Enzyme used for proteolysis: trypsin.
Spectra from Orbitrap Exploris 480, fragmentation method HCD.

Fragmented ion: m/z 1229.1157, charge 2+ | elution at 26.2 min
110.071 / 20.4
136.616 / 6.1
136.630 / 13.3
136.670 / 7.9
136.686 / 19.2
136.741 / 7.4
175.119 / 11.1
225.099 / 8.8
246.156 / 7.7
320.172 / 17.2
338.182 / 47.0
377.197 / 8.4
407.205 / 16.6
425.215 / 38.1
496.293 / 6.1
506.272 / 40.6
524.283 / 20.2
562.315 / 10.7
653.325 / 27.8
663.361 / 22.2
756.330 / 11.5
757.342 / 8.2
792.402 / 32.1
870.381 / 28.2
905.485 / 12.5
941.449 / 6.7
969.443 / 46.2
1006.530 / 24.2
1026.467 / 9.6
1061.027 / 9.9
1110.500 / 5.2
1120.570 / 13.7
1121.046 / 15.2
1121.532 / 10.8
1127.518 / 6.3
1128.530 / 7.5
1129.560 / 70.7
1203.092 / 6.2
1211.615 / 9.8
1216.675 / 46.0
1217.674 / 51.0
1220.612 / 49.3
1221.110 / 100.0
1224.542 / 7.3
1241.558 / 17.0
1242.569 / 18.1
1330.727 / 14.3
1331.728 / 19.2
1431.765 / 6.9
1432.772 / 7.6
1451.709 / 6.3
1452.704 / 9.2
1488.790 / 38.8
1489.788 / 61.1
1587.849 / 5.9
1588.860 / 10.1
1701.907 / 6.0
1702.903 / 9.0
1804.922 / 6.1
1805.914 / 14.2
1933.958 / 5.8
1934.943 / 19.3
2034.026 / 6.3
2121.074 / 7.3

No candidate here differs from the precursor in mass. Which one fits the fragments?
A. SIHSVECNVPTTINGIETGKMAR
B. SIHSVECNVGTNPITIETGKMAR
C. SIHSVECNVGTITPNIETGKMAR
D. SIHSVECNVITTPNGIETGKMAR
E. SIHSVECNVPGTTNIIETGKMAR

B: SIHSVECNVGTNPITIETGKMAR. Count the b and y ions that match: 19 for A, 27 for B, 23 for C, 19 for D and 19 for E.

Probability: 99%
Interpreted peaks:
* 1221.110 = parent-NH3++ 13C
* 1489.788 = y14+ 13C
* 1217.674 = y11+ 13C
* 1220.612 = parent-NH3++
* 338.182 = b3+
* 969.443 = b9+
* 1216.675 = y11+
* 506.272 = b5-H2O+
* 1488.790 = y14+
* 425.215 = b4+
* 792.402 = y7+
* 870.381 = b8+
* 653.325 = b6+
* 1006.530 = y9+
* 663.361 = y6+
* 110.071 = Imm-H
* 524.283 = b5+
* 1934.943 = b19-H2O+
* 1331.728 = y12+ 13C
* 1242.569 = b12+ 13C
* 320.172 = b3-H2O+
* 1241.558 = b12+
* 407.205 = b4-H2O+
* 1330.727 = y12+
* 905.485 = y8+
* 756.330 = b7+
* 175.119 = y1+
* 562.315 = y5+
* 1588.860 = y15+ 13C
* 1026.467 = b10+
* 1452.704 = b14+ 13C
* 1702.903 = y16+ 13C
* 225.099 = int(HS)
* 377.197 = y3+
* 246.156 = y2+
* 1432.772 = y13+ 13C
* 1128.530 = b11+ 13C
* 1224.542 = b12-NH3+
* 1431.765 = y13+
* 941.449 = a9+
* 1127.518 = b11+
* 1451.709 = b14+
* 1804.922 = y17+
* 1701.907 = y16+
* 1587.849 = y15+
* 1933.958 = y18+
* 1110.500 = b11-NH3+